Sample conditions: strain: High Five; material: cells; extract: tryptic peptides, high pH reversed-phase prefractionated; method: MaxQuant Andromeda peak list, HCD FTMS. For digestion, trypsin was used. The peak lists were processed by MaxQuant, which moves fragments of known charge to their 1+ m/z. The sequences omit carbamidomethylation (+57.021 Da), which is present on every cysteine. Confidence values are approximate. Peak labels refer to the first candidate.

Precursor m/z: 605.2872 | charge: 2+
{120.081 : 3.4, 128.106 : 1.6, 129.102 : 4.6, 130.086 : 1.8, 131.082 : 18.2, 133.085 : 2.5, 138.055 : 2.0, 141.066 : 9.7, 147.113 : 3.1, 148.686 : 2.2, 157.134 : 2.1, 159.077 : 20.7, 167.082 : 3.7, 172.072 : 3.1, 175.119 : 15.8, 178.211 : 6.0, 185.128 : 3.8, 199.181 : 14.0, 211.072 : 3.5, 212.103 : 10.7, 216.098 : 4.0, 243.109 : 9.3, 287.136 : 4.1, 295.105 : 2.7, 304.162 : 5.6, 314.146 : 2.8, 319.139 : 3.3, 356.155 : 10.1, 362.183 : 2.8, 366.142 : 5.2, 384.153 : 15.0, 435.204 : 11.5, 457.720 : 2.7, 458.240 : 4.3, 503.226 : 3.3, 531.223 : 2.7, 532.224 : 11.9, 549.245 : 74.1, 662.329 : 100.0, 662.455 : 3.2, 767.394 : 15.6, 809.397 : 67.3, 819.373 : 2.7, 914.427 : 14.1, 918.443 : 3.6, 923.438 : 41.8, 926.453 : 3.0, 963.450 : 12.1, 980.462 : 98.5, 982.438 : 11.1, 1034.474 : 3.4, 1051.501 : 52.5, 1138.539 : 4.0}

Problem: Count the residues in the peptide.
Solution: It has 11 residues.

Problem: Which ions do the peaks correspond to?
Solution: 120.081 -> immonium F, 131.082 -> a2, 141.066 -> b2-H2O, 159.077 -> b2, 172.072 -> internal-GN, 175.119 -> y1, 212.103 -> b3-H2O, 216.098 -> internal-SAG, 243.109 -> internal-AGN, 287.136 -> b4, 304.162 -> y2, 319.139 -> internal-GNF, 384.153 -> b5-NH3, 435.204 -> y3, 531.223 -> b6-NH3, 532.224 -> y4-NH3, 549.245 -> y4, 662.329 -> y5, 809.397 -> y6, 923.438 -> y7, 980.462 -> y8, 1034.474 -> y9-NH3, 1051.501 -> y9, 1138.539 -> y10

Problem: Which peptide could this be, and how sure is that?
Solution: ASAGNFLNMER
How sure: 99%

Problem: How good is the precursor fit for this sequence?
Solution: Calc. m/z 605.2877, error -0.8 ppm.